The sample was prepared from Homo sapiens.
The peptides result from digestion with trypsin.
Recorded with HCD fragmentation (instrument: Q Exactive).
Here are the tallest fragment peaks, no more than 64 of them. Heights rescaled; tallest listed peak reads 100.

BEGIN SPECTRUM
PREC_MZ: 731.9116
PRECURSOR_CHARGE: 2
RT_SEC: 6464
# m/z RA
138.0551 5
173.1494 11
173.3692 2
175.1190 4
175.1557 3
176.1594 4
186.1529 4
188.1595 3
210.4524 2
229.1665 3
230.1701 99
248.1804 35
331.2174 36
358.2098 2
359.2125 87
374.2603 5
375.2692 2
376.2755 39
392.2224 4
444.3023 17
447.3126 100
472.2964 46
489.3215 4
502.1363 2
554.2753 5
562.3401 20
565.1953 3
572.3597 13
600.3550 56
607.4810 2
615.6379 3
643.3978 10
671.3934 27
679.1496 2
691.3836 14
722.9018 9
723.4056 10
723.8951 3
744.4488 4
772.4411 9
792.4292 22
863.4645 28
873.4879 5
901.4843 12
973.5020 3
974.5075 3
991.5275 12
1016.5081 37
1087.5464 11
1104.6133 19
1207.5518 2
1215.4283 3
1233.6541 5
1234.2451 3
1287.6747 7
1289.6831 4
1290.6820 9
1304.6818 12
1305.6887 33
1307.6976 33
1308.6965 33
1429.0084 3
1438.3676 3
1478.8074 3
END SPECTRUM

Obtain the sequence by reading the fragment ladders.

The precursor, m/z 731.9116 with charge state 2+, has neutral mass 1461.809 Da.

y series, C-terminal end first, starting from the mass of water plus a proton (19.018):
y1 376.2755: +357.2577 = K(+229.16)
y2 447.3126: +71.0371 = A
y3 562.3401: +115.0275 = D
y4 691.3836: +129.0435 = E
y5 792.4292: +101.0456 = T
y6 863.4645: +71.0353 = A
y7 991.5275: +128.0630 = Q
y8 1104.6133: +113.0858 = L/I
Delta mass, final y ion to intact peptide (MH+): 358.20 = E with the terminal +229.16

b series (read from the N-terminus; start 1.007, a proton):
b1 359.2125: +358.2052 = E with the terminal +229.16
b2 472.2964: +113.0839 = L/I
b3 600.3550: +128.0586 = Q
b4 671.3934: +71.0384 = A
b5 772.4411: +101.0477 = T
b6 901.4843: +129.0432 = E
b7 1016.5081: +115.0238 = D
b8 1087.5464: +71.0383 = A
End of the b ladder to MH+ - H2O: 357.26 = K(+229.16)

The matching sequence is [TMT6plex]-ELQATEDAK[TMT6plex], which has a calculated mass of 1461.808 Da. Caveat: nothing in these steps tells L from I.

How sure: secure
Peaks accounted for: {"cleaved tag": 230.1701, "a1": 331.2174, "b1": 359.2125, "y1": 376.2755, "a2": 444.3023, "y2": 447.3126, "b2": 472.2964, "y3": 562.3401, "a3": 572.3597, "b3": 600.3550, "a4": 643.3978, "b4": 671.3934, "y4": 691.3836, "prec-H2O++": 722.9018, "prec-H2O++ isotope": 723.4056, "a5": 744.4488, "b5": 772.4411, "y5": 792.4292, "y6": 863.4645, "a6": 873.4879, "b6": 901.4843, "y7-NH3": 974.5075, "y7": 991.5275, "b7": 1016.5081, "b8": 1087.5464, "y8": 1104.6133}